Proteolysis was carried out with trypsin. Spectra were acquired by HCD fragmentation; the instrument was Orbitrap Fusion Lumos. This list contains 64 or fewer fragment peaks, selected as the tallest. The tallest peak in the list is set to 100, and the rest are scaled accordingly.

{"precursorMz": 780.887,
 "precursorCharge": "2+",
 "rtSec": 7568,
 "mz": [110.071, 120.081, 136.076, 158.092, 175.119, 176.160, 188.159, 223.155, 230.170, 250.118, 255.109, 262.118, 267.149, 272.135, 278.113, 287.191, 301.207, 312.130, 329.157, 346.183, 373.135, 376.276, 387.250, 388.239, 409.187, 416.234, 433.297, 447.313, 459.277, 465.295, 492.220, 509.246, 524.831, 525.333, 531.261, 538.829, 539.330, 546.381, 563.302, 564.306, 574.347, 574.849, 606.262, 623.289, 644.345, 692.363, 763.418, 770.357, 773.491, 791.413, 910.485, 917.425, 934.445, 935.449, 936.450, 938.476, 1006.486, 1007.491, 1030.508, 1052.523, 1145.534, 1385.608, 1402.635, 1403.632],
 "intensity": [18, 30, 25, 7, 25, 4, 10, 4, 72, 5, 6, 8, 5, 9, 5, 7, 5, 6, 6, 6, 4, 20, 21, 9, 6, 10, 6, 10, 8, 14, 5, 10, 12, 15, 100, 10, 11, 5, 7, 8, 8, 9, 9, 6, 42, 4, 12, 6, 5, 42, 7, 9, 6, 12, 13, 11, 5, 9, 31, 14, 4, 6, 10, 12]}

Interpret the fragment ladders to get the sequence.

Precursor m/z 780.887 at 2+ works out to 1559.759 Da neutral mass.

y ladder, starting at 19.018 for water plus a proton, read from the C-terminus:
y1 175.119: +156.101 = R
y3 346.183: +171.064 = a gap consistent with G + N
y4 509.246: +163.063 = Y
y5 623.289: +114.043 = N
y6 770.357: +147.068 = F
y7 917.425: +147.068 = F
y8 1030.508: +113.083 = L/I
y9 1145.534: +115.026 = D
MH+ - last y ion: 415.23 = a gap consistent with W, or A + D, or E + G, after taking off the terminal +229.16

b ladder (N-terminus first), start = proton (1.007):
b1 287.191: +286.184 = G with the terminal +229.16
b2 416.234: +129.043 = E
b3 531.261: +115.027 = D
b4 644.345: +113.084 = L/I
b5 791.413: +147.068 = F
b6 938.476: +147.063 = F
b7 1052.523: +114.047 = N

Partial sequence: (+229.16)-GEDLFFNY[171.064 Da]R. L stands for leucine or isoleucine, which have the same mass.

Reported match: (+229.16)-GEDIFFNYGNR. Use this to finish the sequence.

171.064: GN, 171.064 by calculation
The peptide's calculated mass is 1559.757 Da.

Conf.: almost certain
Identified fragments:
m/z 120.08: imm. F
m/z 136.08: imm. Y
m/z 158.09: y1-NH3
m/z 175.12: y1
m/z 230.17: intact tag
m/z 250.12: internal-NY-CO
m/z 262.12: internal-FN
m/z 272.14: y2-NH3
m/z 278.11: internal-NY
m/z 287.19: b1
m/z 329.16: y3-NH3
m/z 346.18: y3
m/z 388.24: a2
m/z 409.19: internal-FFN
m/z 416.23: b2
m/z 492.22: y4-NH3
m/z 509.25: y4
m/z 531.26: b3
m/z 606.26: y5-NH3
m/z 623.29: y5
m/z 644.35: b4
m/z 763.42: a5
m/z 770.36: y6
m/z 791.41: b5
m/z 910.49: a6
m/z 917.43: y7
m/z 938.48: b6
m/z 1030.51: y8
m/z 1052.52: b7
m/z 1145.53: y9